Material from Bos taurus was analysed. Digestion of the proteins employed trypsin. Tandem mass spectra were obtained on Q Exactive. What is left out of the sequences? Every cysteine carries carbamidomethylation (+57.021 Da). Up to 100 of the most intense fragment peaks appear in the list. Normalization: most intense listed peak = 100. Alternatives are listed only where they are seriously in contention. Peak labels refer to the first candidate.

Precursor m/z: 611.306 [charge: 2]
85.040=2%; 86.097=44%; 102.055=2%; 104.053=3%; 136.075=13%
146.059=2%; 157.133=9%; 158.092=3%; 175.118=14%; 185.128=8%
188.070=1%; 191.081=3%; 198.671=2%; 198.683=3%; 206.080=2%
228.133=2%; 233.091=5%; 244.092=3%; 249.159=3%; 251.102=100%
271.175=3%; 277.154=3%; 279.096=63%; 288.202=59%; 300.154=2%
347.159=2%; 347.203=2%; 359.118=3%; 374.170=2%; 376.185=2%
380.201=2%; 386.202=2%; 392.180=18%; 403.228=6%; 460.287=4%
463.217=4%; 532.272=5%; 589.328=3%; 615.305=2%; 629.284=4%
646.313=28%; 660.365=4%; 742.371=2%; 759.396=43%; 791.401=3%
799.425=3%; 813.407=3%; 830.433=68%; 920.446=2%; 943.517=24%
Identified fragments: 175.118 y1+ +R, 288.202 y2+ +L, 403.228 y3+ +D, 532.272 y4+ +E, 646.313 y5+ +N, 759.396 y6+ +L, 380.201 y6++, 830.433 y7+ +A, 943.517 y8+ +L, 279.096 b2+ +DY, 392.180 b3+ +L, 463.217 b4+ +A, 158.092 y1-NH3+, 271.175 y2-NH3+, 386.202 y3-NH3+, 629.284 y5-NH3+, 742.371 y6-NH3+, 813.407 y7-NH3+, 374.170 b3-H2O+, 251.102 a2+, 157.133 internal LA-CO, 185.128 internal LA, 228.133 internal LN, 244.092 internal NE, 249.159 internal YL-CO, 277.154 internal YL, 359.118 internal NED, 86.097 imm. L/I, 102.055 imm. E, 136.075 imm. Y
Call: DYLALNEDLR
Est. probability: 50%
Lower-ranked matches: DYIALNEDLR [50%]
The I/L forms fit the peaks equally well.
Precursor neutral mass: 1220.597 Da
Another precursor seems to contribute: KTQEQLALEMAELTAR/3 at m/z 611.32, with 347.203 y3+, 460.287 y4+, 589.328 y5+, 615.305 b5+, 660.365 y6+, 791.401 y7+, 799.425 b7+, 920.446 y8+